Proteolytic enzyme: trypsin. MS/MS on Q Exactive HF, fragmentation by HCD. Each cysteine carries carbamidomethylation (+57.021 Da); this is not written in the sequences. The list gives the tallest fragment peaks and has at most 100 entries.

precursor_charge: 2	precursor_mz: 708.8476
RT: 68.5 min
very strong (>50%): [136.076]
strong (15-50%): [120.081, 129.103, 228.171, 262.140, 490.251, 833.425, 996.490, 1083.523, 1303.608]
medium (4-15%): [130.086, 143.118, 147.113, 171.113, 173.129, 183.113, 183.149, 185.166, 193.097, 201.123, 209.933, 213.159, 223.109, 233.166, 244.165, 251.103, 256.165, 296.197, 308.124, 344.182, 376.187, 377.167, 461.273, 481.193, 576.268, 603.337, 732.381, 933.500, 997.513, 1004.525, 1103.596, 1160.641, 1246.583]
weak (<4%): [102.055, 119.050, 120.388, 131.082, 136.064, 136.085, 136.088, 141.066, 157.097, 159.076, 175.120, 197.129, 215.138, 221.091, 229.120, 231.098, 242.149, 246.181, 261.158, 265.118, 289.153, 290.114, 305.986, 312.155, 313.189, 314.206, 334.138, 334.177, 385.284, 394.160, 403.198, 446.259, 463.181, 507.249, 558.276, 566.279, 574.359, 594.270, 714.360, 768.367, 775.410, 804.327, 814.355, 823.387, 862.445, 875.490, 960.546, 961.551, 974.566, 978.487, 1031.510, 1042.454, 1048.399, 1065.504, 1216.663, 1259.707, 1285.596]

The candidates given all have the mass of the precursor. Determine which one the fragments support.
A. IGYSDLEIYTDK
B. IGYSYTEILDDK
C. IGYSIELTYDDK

The answer is IGYSYTEILDDK, option B. Per candidate, the matched b and y ions number 9 for A, 14 for B and 9 for C.

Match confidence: confident, 99%
Fragment annotation: [(102.055, "immonium E"), (129.103, "y1-18"), (130.086, "y1-17"), (136.076, "immonium Y"), (143.118, "a2"), (147.113, "y1"), (171.113, "b2"), (193.097, "internal-GY-28"), (201.123, "internal-LD-28"), (221.091, "internal-GY"), (223.109, "internal-YS-28"), (229.120, "internal-LD"), (231.098, "internal-TE"), (251.103, "internal-YS"), (262.140, "y2"), (265.118, "internal-YT"), (290.114, "internal-GYS-18"), (308.124, "internal-GYS"), (334.177, "b3"), (344.182, "internal-TEI"), (377.167, "y3"), (394.160, "internal-YTE"), (403.198, "b4-18"), (481.193, "internal-SYTE"), (490.251, "y4"), (507.249, "internal-YTEI"), (603.337, "y5"), (732.381, "y6"), (814.355, "b7"), (833.425, "y7"), (978.487, "y8-18"), (996.490, "y8"), (1065.504, "y9-18"), (1083.523, "y9"), (1246.583, "y10"), (1285.596, "y11-18"), (1303.608, "y11")]